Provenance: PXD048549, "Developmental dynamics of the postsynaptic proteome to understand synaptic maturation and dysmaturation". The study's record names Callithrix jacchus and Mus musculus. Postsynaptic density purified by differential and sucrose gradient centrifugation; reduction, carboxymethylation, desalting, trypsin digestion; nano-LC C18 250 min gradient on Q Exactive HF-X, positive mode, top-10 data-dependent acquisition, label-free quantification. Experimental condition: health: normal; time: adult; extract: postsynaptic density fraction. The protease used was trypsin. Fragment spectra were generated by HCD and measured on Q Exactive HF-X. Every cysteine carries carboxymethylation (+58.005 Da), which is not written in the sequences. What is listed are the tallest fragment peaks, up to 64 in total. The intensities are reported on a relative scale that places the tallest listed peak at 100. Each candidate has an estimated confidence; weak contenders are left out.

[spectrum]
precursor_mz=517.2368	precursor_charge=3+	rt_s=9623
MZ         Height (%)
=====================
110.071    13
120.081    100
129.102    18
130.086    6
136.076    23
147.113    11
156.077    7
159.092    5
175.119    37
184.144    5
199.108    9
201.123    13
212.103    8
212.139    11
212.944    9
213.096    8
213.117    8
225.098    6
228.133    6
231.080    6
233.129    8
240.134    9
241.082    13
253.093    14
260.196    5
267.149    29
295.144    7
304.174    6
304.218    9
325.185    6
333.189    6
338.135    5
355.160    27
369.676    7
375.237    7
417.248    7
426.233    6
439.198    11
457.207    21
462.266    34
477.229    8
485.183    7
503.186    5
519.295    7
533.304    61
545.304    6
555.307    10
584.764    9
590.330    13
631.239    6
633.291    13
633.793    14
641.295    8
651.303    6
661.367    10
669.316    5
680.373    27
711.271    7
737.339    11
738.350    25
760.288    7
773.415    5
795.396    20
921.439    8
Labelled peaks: y(1) 147.113 | y(2) 260.196 | y(4) 519.295 | y(5) 590.330 | y(6) 661.367 | b(2) 253.093 | b(4) 503.186 | b(5) 631.239 | b(6) 760.288 | y(1)-H2O 129.102 | y(1)-NH3 130.086 | b(4)-H2O 485.183 | a(2) 225.098 | imm(H) 110.071 | imm(Y) 136.076
Proposed sequence: DHSYQEEAAMQLK [0.99]
Mods: none | Calculated mass: 1548.6879 Da | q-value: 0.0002 | From protein: Myelin-oligodendrocyte glycoprotein (MOG, Q29ZQ1) | Residues: 129-141 | Protein's organism: Callithrix jacchus | Observed mass: 1548.689 Da